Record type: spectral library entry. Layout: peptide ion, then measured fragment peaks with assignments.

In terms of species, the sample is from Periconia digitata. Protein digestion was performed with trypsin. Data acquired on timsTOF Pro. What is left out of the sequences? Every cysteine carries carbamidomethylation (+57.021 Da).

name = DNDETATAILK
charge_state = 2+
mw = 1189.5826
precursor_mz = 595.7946
# Ion m/z | Rel. Int. % | annotation
245.071 | 1.8 | 
260.193 | 1.6 | y2
327.093 | 1.8 | b3-H2O
345.106 | 8.9 | b3
346.115 | 2.5 | 
373.280 | 2.0 | y3
375.089 | 1.7 | 
393.103 | 3.0 | 
411.111 | 3.7 | 
429.121 | 5.7 | 
439.107 | 2.7 | 
444.312 | 8.2 | y4
446.151 | 1.7 | a4
453.123 | 1.7 | 
457.115 | 7.9 | b4-NH3
458.259 | 2.2 | 
474.147 | 4.8 | b4
512.155 | 2.5 | 
522.139 | 2.4 | 
526.163 | 1.7 | 
526.313 | 2.1 | 
529.197 | 1.9 | 
540.154 | 5.5 | 
545.363 | 17.8 | y5
557.177 | 2.5 | b5-H2O
558.163 | 7.2 | b5-NH3
571.234 | 2.9 | 
575.209 | 3.6 | 
577.787 | 2.9 | 
598.386 | 1.9 | y6-H2O
611.188 | 4.0 | 
616.399 | 44.4 | y6
619.128 | 2.2 | 
628.217 | 2.7 | b6-H2O
655.138 | 4.8 | 
684.294 | 1.6 | 
694.220 | 2.2 | 
699.420 | 3.1 | 
702.319 | 3.1 | 
712.239 | 3.0 | 
717.445 | 100.0 | y7
730.260 | 3.8 | b7-NH3
747.269 | 1.8 | b7
765.264 | 2.4 | 
782.277 | 3.0 | 
800.290 | 3.8 | b8-H2O
807.339 | 1.8 | 
807.456 | 1.9 | 
818.288 | 6.3 | 
828.480 | 8.0 | y8-H2O
846.488 | 45.2 | y8
896.365 | 3.4 | 
931.395 | 3.3 | b9
943.504 | 10.9 | y9-H2O
961.516 | 65.9 | y9
992.466 | 2.7 | 
1008.440 | 1.8 | 
1086.534 | 7.4 | 
1137.540 | 13.3 | 
1148.399 | 27.8 | 
1155.535 | 12.1 | 
1172.573 | 13.6 | 
1173.551 | 4.8 | 
1192.433 | 34.3 | 
Confidence: 99%